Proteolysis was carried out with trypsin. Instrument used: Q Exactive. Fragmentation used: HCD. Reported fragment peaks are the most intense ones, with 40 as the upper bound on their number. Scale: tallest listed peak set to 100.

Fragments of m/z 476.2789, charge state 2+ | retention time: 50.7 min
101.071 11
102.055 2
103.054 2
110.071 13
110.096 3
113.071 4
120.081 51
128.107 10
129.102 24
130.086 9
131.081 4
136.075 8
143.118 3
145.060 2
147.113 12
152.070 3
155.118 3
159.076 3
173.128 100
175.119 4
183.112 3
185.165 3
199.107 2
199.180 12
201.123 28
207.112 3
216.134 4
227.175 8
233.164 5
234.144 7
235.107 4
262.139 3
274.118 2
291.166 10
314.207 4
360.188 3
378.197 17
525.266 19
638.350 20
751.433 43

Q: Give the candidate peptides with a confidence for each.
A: TVILFSGSK (0.99)

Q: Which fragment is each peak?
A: 147.11 = y1 | 234.14 = y2 | 291.17 = y3 | 378.20 = y4 | 525.27 = y5 | 638.35 = y6 | 751.43 = y7 | 201.12 = b2 | 314.21 = b3 | 129.10 = y1-H2O | 130.09 = y1-NH3 | 216.13 = y2-H2O | 360.19 = y4-H2O | 183.11 = b2-H2O | 173.13 = a2 | 145.06 = internal SG | 199.18 = internal IL-CO | 207.11 = internal FS-CO | 227.18 = internal IL | 235.11 = internal FS | 120.08 = imm F

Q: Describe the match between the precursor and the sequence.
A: m/z (calc) = 476.2791; error = -0.5 ppm.